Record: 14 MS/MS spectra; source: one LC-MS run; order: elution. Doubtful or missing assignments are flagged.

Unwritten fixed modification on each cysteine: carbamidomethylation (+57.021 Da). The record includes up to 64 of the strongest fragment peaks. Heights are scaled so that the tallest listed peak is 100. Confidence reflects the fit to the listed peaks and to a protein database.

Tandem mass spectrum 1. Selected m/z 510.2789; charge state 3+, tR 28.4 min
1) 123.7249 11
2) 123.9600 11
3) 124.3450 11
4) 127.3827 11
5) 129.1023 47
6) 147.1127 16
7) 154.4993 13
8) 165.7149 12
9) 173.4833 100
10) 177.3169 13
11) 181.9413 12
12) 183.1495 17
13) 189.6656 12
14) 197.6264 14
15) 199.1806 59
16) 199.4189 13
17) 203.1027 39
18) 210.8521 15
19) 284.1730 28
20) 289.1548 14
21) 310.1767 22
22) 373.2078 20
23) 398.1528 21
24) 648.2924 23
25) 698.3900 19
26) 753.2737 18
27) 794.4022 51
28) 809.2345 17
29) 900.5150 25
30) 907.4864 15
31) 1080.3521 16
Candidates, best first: unknown

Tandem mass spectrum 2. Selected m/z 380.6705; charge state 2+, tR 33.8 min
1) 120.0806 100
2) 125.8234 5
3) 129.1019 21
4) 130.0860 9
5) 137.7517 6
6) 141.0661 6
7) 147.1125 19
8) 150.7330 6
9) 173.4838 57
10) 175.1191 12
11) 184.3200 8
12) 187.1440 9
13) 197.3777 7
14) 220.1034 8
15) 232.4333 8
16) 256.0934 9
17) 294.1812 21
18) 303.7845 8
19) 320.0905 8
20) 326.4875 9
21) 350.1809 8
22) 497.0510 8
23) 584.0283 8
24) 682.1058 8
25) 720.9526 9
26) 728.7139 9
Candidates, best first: unidentified

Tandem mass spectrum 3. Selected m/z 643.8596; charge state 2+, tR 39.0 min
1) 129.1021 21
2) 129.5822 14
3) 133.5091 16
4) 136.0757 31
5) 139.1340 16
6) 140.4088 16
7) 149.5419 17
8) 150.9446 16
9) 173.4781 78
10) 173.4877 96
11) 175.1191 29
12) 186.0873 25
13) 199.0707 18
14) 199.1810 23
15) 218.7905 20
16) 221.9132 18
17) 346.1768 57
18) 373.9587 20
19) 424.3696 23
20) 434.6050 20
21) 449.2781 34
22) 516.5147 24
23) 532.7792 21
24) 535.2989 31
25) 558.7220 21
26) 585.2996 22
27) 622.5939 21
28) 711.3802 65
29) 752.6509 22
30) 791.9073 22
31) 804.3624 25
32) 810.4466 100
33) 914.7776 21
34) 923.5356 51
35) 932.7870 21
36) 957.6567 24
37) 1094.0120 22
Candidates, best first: no peptide assigned

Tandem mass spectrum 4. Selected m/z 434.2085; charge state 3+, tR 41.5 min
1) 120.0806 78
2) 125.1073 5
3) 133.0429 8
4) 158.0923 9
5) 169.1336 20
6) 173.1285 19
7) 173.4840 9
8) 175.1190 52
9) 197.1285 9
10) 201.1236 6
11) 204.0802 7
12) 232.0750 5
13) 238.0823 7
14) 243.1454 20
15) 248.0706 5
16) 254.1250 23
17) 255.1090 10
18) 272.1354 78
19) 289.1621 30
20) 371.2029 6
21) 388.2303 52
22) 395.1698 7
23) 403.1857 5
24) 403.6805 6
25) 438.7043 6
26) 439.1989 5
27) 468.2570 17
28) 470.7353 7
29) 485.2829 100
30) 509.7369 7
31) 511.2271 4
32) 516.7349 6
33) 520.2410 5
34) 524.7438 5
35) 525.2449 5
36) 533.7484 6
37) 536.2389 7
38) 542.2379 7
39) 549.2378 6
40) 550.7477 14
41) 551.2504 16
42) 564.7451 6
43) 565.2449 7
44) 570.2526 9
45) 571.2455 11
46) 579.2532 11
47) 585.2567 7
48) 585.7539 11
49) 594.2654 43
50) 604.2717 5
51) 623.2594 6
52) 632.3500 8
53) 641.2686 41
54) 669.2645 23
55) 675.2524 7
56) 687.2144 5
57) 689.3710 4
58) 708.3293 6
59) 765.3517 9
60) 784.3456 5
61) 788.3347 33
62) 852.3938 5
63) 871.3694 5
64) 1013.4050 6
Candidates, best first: unassigned

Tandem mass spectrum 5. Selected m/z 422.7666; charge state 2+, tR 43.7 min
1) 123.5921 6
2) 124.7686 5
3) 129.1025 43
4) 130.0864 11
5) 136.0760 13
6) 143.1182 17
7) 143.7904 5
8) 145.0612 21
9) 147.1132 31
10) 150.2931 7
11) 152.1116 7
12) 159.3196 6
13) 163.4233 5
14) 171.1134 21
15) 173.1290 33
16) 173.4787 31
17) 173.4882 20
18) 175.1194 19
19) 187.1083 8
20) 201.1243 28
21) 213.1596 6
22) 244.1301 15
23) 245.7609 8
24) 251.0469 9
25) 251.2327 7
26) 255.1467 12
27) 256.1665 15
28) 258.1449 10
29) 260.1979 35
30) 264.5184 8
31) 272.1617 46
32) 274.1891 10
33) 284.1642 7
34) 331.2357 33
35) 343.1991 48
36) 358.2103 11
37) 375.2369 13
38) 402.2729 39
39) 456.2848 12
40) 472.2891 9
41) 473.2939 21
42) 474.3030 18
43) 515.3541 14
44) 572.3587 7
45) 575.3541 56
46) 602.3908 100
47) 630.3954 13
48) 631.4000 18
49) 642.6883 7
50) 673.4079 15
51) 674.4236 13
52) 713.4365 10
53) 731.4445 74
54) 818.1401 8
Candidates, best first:
  IGVTVLSR (50%)
  LGVTVLSR (45%)
Annotation for the first candidate: [(143.12, "a2"), (171.11, "b2"), (175.12, "y1"), (258.14, "int. GVT"), (358.21, "y3-NH3"), (375.24, "y3"), (474.30, "y4"), (575.35, "y5"), (674.42, "y6"), (713.44, "y7-H2O"), (731.44, "y7")]

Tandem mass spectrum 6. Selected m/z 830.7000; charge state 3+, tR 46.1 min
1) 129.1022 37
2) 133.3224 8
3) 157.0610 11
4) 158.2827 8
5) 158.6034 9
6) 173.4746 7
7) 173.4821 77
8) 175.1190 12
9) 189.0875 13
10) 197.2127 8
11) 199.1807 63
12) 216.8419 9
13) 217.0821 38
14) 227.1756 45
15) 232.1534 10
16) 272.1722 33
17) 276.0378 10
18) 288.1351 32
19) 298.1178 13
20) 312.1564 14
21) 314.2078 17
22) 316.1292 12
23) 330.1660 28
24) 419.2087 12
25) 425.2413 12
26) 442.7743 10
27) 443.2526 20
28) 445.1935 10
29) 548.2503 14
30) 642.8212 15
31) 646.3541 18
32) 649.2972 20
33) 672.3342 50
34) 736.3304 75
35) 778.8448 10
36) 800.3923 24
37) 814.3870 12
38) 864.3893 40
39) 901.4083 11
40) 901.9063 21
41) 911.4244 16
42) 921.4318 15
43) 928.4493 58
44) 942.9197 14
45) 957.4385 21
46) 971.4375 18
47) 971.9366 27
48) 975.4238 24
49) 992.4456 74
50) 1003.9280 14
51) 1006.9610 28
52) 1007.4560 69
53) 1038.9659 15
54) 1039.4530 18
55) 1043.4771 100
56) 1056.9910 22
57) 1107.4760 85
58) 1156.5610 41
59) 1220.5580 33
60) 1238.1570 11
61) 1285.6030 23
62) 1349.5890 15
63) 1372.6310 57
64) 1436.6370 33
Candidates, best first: unidentified

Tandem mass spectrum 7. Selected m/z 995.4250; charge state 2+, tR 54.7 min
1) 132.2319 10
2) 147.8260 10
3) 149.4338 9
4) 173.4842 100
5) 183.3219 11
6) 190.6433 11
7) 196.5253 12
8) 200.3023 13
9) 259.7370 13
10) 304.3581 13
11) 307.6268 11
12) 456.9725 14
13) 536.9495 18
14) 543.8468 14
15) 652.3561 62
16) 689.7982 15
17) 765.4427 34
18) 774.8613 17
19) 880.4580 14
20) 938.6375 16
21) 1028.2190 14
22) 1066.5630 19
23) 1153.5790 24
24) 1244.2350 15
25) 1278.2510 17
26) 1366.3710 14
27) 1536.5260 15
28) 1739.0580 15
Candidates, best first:
  NGFDQCDYGWLSDASVR (60%)
Annotation: [(1153.58, "y10")]

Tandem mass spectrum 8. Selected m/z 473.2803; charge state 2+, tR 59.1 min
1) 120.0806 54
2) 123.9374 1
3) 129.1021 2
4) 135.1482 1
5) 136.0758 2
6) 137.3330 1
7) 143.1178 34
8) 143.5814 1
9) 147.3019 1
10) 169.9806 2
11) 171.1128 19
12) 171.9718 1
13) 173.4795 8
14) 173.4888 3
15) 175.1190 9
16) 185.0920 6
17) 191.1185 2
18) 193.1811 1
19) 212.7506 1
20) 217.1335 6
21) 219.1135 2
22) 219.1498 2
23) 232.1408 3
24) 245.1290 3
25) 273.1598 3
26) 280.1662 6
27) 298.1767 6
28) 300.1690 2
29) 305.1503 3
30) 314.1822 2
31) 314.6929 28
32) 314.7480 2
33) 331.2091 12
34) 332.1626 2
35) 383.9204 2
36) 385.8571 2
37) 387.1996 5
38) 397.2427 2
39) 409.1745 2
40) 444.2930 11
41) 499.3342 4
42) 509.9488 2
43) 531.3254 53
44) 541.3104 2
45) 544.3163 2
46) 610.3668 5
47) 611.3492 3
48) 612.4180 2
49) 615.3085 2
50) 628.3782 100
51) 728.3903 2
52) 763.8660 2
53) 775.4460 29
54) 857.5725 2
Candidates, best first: no confident match

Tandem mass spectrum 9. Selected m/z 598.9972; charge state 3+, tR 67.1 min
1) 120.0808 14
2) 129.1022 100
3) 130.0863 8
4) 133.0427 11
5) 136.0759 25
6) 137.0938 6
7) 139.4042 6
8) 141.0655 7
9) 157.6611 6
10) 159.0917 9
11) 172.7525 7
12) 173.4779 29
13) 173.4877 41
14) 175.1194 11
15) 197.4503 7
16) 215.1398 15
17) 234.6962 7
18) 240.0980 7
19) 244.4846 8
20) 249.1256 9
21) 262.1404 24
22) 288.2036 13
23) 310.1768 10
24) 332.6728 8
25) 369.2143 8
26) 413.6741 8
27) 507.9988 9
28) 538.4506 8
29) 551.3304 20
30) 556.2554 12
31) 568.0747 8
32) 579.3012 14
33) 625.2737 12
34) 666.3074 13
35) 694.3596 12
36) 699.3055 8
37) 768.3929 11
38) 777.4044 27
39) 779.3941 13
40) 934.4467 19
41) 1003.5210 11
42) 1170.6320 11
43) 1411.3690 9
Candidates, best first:
  LKPEGLHQLLAGFEDK (90%)
Annotation: [(120.08, "Imm-F"), (129.10, "y1-H2O"), (130.09, "y1-NH3"), (262.14, "y2"), (579.30, "y10++"), (666.31, "y6"), (768.39, "y14-H2O++"), (777.40, "y14++"), (779.39, "y7"), (1003.52, "y9-NH3")]

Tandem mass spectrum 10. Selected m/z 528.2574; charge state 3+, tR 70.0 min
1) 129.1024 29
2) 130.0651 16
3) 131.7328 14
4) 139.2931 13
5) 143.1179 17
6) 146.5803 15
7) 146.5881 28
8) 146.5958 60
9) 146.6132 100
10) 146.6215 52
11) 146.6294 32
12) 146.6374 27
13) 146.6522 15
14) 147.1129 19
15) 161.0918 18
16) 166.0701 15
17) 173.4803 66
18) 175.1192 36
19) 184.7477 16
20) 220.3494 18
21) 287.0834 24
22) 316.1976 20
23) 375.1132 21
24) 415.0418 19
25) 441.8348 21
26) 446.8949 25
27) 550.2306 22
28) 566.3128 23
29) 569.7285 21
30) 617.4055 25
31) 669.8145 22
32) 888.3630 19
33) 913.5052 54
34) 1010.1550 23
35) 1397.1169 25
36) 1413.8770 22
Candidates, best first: unassigned

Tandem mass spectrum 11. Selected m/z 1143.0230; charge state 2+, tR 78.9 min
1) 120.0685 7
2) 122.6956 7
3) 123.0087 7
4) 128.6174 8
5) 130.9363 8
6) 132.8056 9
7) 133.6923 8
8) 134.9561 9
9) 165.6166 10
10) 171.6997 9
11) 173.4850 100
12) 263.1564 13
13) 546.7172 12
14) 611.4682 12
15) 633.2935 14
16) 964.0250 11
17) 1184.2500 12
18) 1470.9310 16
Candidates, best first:
  QM[+15.9949]EVCEVCGAFLIVGDAQSR (60%)
Annotation: [(633.29, "y6")]

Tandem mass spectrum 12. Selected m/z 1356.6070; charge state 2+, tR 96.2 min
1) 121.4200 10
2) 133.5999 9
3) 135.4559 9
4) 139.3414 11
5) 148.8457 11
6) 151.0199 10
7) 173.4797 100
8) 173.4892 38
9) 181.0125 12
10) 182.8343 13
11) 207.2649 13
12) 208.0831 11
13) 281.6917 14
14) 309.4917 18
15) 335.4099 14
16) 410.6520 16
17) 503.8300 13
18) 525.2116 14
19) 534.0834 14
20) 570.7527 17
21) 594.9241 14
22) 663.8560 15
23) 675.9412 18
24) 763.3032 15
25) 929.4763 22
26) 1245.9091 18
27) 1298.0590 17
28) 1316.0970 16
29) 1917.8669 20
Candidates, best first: unidentified

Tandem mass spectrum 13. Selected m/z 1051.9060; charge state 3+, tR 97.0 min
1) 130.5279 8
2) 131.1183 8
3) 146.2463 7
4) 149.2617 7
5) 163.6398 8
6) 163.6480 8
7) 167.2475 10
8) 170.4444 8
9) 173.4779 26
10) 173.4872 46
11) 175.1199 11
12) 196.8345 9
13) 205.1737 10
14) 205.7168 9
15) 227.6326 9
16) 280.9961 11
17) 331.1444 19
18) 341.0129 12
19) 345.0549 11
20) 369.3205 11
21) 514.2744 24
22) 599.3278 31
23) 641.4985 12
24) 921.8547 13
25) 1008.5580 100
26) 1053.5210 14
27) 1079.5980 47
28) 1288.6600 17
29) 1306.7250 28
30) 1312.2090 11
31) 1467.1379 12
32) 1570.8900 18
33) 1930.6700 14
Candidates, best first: no confident match

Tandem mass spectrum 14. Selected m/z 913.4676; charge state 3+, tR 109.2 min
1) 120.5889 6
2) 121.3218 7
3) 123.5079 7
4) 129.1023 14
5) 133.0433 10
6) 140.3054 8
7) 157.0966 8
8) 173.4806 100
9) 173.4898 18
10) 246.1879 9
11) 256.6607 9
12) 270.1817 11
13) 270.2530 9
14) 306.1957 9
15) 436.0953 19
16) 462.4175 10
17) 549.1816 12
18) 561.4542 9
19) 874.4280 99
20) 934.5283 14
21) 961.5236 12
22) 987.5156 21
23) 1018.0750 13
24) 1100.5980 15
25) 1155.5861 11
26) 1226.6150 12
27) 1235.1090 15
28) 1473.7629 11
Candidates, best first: unidentified

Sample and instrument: Sample organism: Homo sapiens. The study asks how the antiviral kinase PKR changes host glucose metabolism, and proposes that it phosphorylates and inhibits ribose 5-phosphate isomerase A (RPIA). In this proteomics part, split-Venus-tagged RPIA was co-expressed in PKR-suppressed HEK293 cells with either wild-type PKR or kinase-dead PKR (K296R). Complexes were captured by GFP-Trap to map phosphorylated residues. Cleaved with trypsin. What were the spectra measured on? Orbitrap Fusion.